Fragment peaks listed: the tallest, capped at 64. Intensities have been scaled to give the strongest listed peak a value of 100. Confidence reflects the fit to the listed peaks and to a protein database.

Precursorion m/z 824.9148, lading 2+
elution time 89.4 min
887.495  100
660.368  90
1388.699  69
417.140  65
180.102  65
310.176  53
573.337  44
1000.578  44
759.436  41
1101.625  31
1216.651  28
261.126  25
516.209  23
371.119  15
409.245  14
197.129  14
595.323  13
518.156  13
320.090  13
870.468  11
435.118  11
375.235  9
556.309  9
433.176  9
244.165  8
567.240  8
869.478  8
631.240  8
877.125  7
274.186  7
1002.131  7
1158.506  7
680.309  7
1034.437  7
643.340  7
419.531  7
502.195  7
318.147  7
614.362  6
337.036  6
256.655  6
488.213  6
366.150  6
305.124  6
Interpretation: IM[Oxidation]GDDTIQVSPTTVR (confidence 0.99)
Mods: oxidation on M2 | Calculated mass: 1647.8138 Da | Intensity explained: 62% | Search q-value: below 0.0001 | Stretches of unproven order: I1-M2, P11-T12, V14-R15
Interpreted peaks: 197.129 b2-64 | 261.126 b2 | 274.186 y2 | 318.147 b3 | 320.090 internal M[Oxidation]GD | 375.235 y3 | 433.176 b4 | 435.118 internal M[Oxidation]GDD | 556.309 y5-17 | 573.337 y5 | 631.240 b6-18 | 643.340 y6-17 | 660.368 y6 | 759.436 y7 | 869.478 y8-18 | 870.468 y8-17 | 887.495 y8 | 1000.578 y9 | 1101.625 y10 | 1216.651 y11 | 1388.699 y13

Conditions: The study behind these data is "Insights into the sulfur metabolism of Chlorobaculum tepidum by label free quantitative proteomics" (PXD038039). The sample was obtained from Chlorobaculum tepidum TLS. The sample: material: whole cell lysate; time: 20 hours post incubation. Digestion enzyme: trypsin. Ion dissociation was performed by HCD.